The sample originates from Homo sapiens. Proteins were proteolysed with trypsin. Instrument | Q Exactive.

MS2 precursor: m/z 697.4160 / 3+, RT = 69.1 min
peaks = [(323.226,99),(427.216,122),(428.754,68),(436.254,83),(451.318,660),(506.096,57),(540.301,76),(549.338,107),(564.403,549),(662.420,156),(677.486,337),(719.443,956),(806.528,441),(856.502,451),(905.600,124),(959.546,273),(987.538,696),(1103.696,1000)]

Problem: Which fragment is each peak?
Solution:
- 427.216: internal PTVE
- 428.754: b5++
- 436.254: b1+
- 451.318: y1+
- 540.301: internal PTVEL
- 549.338: b2+
- 564.403: y2+
- 662.420: b3+
- 677.486: y3+
- 719.443: b4+
- 806.528: y4+
- 856.502: b5+
- 905.600: y5+
- 959.546: a6+
- 987.538: b6+
- 1103.696: y7+

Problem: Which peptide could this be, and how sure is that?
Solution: [TMTpro]-MLLGHMPTVELLK[TMTpro]
Match probability: 99%
Also possible: none

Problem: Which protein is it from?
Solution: PCI domain-containing protein 2 (PCID2, Q5JVF3), residues 260 to 272.

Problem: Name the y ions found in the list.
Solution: y1, y2, y3, y4, y5 and y7.

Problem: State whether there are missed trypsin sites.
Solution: No missed cleavages.